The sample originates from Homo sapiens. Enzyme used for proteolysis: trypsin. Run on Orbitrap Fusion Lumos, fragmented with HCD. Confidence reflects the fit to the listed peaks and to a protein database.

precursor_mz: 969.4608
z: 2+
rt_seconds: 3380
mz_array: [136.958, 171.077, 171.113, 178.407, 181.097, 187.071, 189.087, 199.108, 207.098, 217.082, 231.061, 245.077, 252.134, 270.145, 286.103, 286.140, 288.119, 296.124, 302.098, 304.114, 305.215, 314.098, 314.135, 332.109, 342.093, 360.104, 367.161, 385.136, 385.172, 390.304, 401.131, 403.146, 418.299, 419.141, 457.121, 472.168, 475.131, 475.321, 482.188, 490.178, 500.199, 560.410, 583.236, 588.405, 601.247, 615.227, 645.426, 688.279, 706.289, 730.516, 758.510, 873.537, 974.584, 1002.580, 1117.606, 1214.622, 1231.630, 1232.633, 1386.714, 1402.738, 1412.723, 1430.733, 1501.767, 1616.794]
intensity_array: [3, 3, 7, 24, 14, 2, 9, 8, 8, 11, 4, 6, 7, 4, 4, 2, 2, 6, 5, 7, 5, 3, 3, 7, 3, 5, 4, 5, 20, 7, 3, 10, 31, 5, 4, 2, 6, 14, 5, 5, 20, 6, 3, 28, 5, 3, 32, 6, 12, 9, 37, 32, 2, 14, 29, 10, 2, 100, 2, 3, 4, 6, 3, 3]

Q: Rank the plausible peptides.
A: (tmtpro)-LGLGIDEDDPTADDTS (firm)

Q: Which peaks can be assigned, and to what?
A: 171.113 internal GL | 181.097 internal PT-H2O | 187.071 internal AD | 189.087 y2-H2O | 199.108 internal PT | 207.098 y2 | 217.082 internal DT | 231.061 internal DD | 245.077 internal DE | 252.134 internal PTA-H2O | 270.145 internal PTA | 286.140 internal GID | 288.119 internal TAD | 296.124 internal DPT-H2O | 302.098 internal ADD | 304.114 y3-H2O | 305.215 intact tag | 314.098 internal DDT-H2O | 314.135 internal DPT | 332.109 internal DDT | 342.093 internal DED-H2O | 360.104 internal DED | 385.172 internal DPTA | 390.304 a1 | 403.146 internal TADD | 418.299 b1 | 419.141 y4-H2O | 475.131 internal DEDD | 475.321 b2 | 490.178 y5-H2O | 500.199 internal PTADD | 560.410 a3 | 588.405 b3 | 601.247 internal PTADDT | 645.426 b4 | 688.279 y7-H2O | 706.289 y7 | 730.516 a5 | 758.510 b5 | 873.537 b6 | 974.584 a7 | 1002.580 b7 | 1117.606 b8 | 1214.622 b9-H2O | 1232.633 b9 | 1402.738 a11 | 1412.723 b11-H2O | 1430.733 b11 | 1501.767 b12 | 1616.794 b13